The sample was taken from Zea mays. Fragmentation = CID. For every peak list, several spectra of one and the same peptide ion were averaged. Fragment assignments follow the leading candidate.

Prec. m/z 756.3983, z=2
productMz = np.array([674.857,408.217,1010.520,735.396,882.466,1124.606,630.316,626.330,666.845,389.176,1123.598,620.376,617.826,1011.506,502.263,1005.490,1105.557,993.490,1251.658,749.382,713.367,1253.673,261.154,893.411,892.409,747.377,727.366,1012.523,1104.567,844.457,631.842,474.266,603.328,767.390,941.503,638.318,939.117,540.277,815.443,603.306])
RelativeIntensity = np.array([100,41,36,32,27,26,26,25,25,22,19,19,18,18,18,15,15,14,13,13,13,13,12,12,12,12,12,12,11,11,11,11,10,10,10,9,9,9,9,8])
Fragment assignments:
261.154,y2
389.176,b3
408.217,y3
474.266,a4
502.263,b4
603.328,y5-NH3
617.826,y10-NH3^2
620.376,y5
626.330,y10^2
630.316,b5
674.857,y11^2
735.396,y6
747.377,p-H2O^2
882.466,y7
892.409,b7
893.411,b7+i
993.490,y8-NH3
1005.490,b8
1010.520,y8
1011.506,y8+i
1012.523,y8+2i
1104.567,b9
1105.557,b9+i
1123.598,y9
1124.606,y9+i
Peptide: YPQIQFDLVFNK, probability 0.99
Calculated mass: 1510.7820 Da | Matched intensity: 76% | Backbone bonds with an ion: 10 of 11 | From protein: Histone deacetylase HDT2 (HDT2, Q9M4U5) | Location: 61-72 | Protein's organism: Zea mays | Order taken from the database: N11-K12